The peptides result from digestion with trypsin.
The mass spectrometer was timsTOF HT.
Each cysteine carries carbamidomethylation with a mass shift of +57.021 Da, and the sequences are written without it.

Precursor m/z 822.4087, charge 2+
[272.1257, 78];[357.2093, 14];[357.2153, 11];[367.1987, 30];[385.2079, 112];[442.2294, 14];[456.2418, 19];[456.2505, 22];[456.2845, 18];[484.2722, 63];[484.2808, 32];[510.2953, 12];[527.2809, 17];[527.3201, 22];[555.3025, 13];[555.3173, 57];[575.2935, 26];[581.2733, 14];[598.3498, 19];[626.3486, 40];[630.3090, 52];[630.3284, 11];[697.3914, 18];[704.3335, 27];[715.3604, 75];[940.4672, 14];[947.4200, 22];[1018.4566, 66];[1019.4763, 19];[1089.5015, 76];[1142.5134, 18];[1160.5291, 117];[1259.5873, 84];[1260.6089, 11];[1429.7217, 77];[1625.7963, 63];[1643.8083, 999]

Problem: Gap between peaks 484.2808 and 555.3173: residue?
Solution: Subtraction gives 71.0365, which matches the residue mass of alanine (A) (71.0371).

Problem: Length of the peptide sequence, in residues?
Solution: It has 16 residues.

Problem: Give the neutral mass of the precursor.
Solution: The value is 1642.803 Da, the product of (m/z − 1.00728) and 2.

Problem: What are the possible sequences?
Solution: DVGLVAAANEEHAYGK 0.99

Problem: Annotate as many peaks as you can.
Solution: {"272.13": "b(3)", "357.22": "a(4)", "367.20": "y(3)", "385.21": "b(4)", "456.28": "a(5)", "484.28": "b(5)", "527.32": "a(6)", "555.32": "b(6)", "575.29": "y(5)", "626.35": "b(7)", "630.31": "y(12)²⁺", "697.39": "b(8)", "704.33": "y(6)", "715.36": "y(14)²⁺", "940.47": "b(10)", "947.42": "y(8)", "1018.46": "y(9)", "1089.50": "y(10)", "1142.51": "y(11)-H2O", "1160.53": "y(11)", "1259.59": "y(12)", "1260.61": "b(13)-NH3", "1429.72": "y(14)", "1643.81": "parent"}

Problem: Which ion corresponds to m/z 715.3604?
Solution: The identity of the m/z 715.3604 peak is y(14)²⁺: the last 14 residues (GLVAAANEEHAYGK), charge 2+.

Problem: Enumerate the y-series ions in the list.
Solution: y3, y5, y6, y8, y9, y10, y11, y12 and y14.

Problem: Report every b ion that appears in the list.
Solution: b3, b4, b5, b6, b7, b8 and b10.

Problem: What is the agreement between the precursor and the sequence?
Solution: The theoretical value, m/z 822.4048, yields a relative error of +4.7 ppm.